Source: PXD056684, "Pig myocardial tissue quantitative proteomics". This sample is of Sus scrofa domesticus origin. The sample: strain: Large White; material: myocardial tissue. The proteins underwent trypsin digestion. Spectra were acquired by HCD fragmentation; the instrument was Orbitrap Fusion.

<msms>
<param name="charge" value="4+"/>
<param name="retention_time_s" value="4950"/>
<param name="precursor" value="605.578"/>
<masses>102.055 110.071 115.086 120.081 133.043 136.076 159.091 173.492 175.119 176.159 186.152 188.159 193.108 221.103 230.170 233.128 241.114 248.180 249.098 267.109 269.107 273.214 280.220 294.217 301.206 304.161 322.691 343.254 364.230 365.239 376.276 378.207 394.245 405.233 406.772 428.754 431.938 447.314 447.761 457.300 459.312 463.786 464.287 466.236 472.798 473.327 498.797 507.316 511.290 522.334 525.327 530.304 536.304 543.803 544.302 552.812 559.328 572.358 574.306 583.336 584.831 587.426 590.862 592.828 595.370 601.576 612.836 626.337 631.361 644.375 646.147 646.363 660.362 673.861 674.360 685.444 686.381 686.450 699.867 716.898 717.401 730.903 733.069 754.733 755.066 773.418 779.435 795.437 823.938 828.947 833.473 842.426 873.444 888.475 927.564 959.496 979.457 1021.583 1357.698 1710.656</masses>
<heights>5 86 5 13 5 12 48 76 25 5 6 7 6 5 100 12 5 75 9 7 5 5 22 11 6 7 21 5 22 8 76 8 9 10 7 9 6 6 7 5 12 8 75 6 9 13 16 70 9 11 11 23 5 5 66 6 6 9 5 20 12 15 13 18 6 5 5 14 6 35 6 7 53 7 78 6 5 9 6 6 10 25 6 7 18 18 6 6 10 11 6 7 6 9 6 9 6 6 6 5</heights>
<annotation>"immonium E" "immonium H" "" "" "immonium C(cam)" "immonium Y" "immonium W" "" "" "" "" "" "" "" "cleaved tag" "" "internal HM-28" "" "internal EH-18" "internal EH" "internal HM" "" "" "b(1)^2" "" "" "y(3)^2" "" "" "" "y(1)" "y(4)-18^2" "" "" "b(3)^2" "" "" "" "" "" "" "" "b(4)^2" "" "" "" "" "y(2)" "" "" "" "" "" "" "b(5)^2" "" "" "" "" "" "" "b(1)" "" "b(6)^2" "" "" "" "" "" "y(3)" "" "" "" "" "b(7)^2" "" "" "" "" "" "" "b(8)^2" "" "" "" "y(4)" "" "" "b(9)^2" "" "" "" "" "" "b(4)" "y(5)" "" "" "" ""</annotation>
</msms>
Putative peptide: [TMT6plex]-K[TMT6plex]PQDC[Carbamidomethyl]PYLWEHMK[TMT6plex] (prob. 0.99)
Mods: a TMT 6/10/11-plex tag on the N-terminus, a TMT 6/10/11-plex tag on K1, carbamidomethylation on C5 and a TMT 6/10/11-plex tag on K13; Formula: C102[13C]12H174N23[15N]3O27S2; Calculated mass: 2418.2797 Da; Explained intensity: 50%; Cleavages seen: 11 of 12; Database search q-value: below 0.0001